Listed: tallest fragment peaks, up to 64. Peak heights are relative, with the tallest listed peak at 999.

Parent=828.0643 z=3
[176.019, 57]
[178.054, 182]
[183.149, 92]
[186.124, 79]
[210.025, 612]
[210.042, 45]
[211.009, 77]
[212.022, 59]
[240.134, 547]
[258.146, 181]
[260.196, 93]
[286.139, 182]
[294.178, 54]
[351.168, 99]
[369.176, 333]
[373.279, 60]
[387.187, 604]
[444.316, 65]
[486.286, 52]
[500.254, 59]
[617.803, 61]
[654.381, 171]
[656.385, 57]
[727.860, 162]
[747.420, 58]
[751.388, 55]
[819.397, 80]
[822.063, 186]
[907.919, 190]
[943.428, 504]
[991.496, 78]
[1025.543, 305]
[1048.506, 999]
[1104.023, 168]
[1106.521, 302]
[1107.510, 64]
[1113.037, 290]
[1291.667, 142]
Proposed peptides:
- EKEPIATGSDYGKDEDSSEALLK | very strong
Molecular formula: C105H168N26O43
Theoretical neutral mass: 2481.1759 Da
Cleavages seen: 12 of 22
Protein: Spectrin alpha chain (alpha-Spec, P13395)
Species: Drosophila melanogaster
Measured neutral mass: 2481.171 Da
Order not shown by the fragments: E1-K2, P4-I5, T7-D10, Y11-G12, E15-D16, S17-E19, L22-K23
Ions assigned: 1048.506 (y20²⁺); 387.187 (b3); 240.134 (b2-H2O); 943.428 (y18²⁺); 369.176 (b3-H2O); 1106.521 (y10); 1113.037 (y21²⁺); 907.919 (y17²⁺); 822.063 (precursor-H2O³⁺); 258.146 (b2); 1104.023 (y21-H2O²⁺); 727.860 (y13²⁺); 260.196 (y2); 186.124 (internal GK); 991.496 (y9); 444.316 (y4); 617.803 (y11²⁺); 373.279 (y3); 747.420 (y7); 751.388 (b7-H2O)

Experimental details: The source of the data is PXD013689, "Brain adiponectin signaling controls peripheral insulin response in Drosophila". Origin (species): Drosophila melanogaster. Sample details: material: whole larvae lysate; extract: anti-Myc immunoprecipitation. Protein digestion was performed with trypsin. Instrument: Q Exactive.